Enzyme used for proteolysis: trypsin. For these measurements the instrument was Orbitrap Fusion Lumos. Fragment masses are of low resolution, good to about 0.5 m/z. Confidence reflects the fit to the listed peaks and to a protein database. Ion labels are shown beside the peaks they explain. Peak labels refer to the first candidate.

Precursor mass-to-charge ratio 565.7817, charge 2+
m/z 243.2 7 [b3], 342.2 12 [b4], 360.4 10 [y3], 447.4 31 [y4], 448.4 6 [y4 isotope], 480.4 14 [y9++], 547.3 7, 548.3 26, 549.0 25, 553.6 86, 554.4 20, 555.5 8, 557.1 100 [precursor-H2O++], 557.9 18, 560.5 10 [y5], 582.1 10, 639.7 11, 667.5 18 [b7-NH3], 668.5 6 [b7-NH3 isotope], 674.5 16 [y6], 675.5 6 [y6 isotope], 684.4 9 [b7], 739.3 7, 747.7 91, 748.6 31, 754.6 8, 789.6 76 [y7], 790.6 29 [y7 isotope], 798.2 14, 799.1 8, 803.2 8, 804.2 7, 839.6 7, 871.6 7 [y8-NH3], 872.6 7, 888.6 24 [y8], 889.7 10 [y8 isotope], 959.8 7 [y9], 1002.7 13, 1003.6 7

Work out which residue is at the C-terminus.
Arginine (R).

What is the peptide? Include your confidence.
1. GNAVDNLSNAR (99%)

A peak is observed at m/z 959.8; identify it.
The signal at m/z 959.8 corresponds to y9, namely the last 9 residues (AVDNLSNAR), charge 1+.

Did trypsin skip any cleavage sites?
No missed sites.

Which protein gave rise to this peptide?
acetyl-CoA C-acyltransferase (SELMODRAFT_450889, D8QWD7), residues 439 to 449; the same sequence is also encoded elsewhere (other genes: 1).